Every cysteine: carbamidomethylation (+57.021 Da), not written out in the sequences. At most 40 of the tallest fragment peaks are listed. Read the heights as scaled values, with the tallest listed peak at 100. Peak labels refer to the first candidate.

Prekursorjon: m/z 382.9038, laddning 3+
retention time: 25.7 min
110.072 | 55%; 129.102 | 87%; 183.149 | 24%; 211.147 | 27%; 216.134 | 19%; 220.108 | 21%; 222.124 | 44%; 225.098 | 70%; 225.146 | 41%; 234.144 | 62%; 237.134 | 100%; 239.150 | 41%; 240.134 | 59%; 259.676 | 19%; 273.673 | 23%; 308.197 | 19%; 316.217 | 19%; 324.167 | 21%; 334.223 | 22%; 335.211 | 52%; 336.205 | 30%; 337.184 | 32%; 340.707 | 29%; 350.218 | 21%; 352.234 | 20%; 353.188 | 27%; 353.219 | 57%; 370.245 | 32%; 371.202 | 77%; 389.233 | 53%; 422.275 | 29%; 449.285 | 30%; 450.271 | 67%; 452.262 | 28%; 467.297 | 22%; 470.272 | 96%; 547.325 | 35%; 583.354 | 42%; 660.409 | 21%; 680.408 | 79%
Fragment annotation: {"234.144": "y2", "371.202": "y3", "470.272": "y4", "583.354": "y5", "680.408": "y6", "340.707": "y6++", "389.233": "y7++", "370.245": "b3", "467.297": "b4", "129.102": "y1-H2O", "216.134": "y2-H2O", "452.262": "y4-H2O", "239.150": "b2-H2O", "240.134": "b2-NH3", "352.234": "b3-H2O", "353.219": "b3-NH3", "449.285": "b4-H2O", "450.271": "b4-NH3", "225.146": "b4-H2O++", "547.325": "b5-NH3", "273.673": "b5-H2O++", "660.409": "b6-NH3", "225.098": "internal HS", "237.134": "internal VH", "308.197": "internal IPP", "324.167": "internal VHS", "350.218": "internal LVH", "110.072": "Imm-H"}
Best match: QKIPPLVHSK, near certain
Calculated monoisotopic mass: 1145.6921 Da
Explained intensity: 79%
Bond coverage: 6 of 9
Protein match: Cep170-like protein (CEP170P1, Q96L14)
Protein positions: 75-84
Taxon: Homo sapiens
Precursor neutral mass: 1145.690 Da
Residues whose order the peaks leave open: Q1-I3, S9-K10

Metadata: In terms of species, the sample is from Homo sapiens. Fragmentation by HCD.